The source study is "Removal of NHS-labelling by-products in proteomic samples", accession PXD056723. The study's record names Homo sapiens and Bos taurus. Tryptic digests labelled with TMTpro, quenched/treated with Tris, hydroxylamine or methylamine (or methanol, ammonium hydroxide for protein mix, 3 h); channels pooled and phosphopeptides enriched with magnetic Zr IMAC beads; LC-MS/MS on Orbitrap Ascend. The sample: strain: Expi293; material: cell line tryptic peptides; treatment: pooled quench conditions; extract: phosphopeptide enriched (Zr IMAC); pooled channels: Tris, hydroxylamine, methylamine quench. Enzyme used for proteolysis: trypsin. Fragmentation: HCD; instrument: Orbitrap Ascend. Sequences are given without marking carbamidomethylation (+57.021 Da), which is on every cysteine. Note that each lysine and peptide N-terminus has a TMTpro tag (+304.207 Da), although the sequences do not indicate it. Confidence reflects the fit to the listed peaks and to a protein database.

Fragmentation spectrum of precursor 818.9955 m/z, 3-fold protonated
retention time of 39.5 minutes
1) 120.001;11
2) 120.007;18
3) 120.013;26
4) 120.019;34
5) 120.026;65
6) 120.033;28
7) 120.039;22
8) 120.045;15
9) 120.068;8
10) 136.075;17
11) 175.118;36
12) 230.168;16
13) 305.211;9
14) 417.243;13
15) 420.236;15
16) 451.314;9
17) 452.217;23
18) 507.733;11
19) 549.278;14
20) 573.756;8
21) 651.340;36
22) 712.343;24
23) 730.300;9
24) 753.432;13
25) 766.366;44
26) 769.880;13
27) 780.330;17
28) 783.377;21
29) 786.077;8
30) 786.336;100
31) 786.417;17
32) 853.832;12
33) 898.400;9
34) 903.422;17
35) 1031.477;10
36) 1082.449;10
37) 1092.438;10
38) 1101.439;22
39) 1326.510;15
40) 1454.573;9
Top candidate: DEYADS[Phospho]DEDQHDAYLER
Match confidence: 99%
Modifications: phosphorylation on S6
Elemental formula: C93[13C]7H145N24[15N]2O44P
Calculated monoisotopic mass: 2453.9821 Da
Error: -7.1 ppm
Bond coverage: 12 of 16
Peptide ends: one end was not made by the enzyme
Order taken from the database: S6-E8, A13-Y14, L15-E16
Ions assigned: y1 (175.118); y3 (417.243); y5 (651.340); y6 (766.366); y7 (903.422); y7^2 (452.217); y8 (1031.477); y9^2 (573.756); b1 (420.236); b2 (549.278); b3 (712.343); b4 (783.377); b5 (898.400); y8-17^2 (507.733); y12-98^2 (730.300); b7-98 (1082.449); b9-98 (1326.510); b10-98 (1454.573); b12-98^2 (853.832); precursor-98^3 (786.336); imm Y (136.075); tag ion (305.211)